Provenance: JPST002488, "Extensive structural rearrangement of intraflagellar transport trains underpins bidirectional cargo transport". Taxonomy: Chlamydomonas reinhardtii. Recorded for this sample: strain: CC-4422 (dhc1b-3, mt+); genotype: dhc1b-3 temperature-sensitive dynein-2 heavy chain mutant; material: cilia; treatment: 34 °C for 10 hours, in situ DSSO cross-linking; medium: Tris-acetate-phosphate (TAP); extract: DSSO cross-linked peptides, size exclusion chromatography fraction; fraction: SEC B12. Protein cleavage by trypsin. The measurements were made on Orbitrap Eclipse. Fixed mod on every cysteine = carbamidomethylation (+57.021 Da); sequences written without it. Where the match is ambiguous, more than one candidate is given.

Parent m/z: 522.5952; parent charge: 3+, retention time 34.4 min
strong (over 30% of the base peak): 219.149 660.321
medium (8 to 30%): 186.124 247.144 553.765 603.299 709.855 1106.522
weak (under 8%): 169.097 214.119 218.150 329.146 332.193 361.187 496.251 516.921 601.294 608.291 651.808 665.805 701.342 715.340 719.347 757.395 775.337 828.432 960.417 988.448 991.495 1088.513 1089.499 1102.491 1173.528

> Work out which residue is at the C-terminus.
K, that is, lysine.

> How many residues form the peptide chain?
A total of 14 residues.

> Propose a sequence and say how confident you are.
FVNVDYARPGDNAK
Probability correct: 0.99

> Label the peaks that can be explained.
186.124 internal VN-CO, 214.119 internal VN, 218.150 y2, 219.149 a2, 247.144 b2, 329.146 internal NVD, 332.193 y3, 361.187 b3, 496.251 y9^2, 516.921 p-NH3^3, 553.765 y10^2, 601.294 y6, 603.299 y11^2, 651.808 y12-NH3^2, 660.321 y12^2, 709.855 y13^2, 757.395 y7, 828.432 y8, 991.495 y9, 1088.513 y10-H2O, 1089.499 y10-NH3, 1106.522 y10

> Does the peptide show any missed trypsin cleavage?
No missed sites.

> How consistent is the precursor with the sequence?
+0.2 ppm, based on a calculated m/z of 522.5951.

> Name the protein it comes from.
Nudix hydrolase domain-containing protein (CHLRE_16g658075v5, A0A2K3CTD0), residues 37 to 50.

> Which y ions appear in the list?
y2, y3, y6, y7, y8, y9, y10, y11, y12 and y13.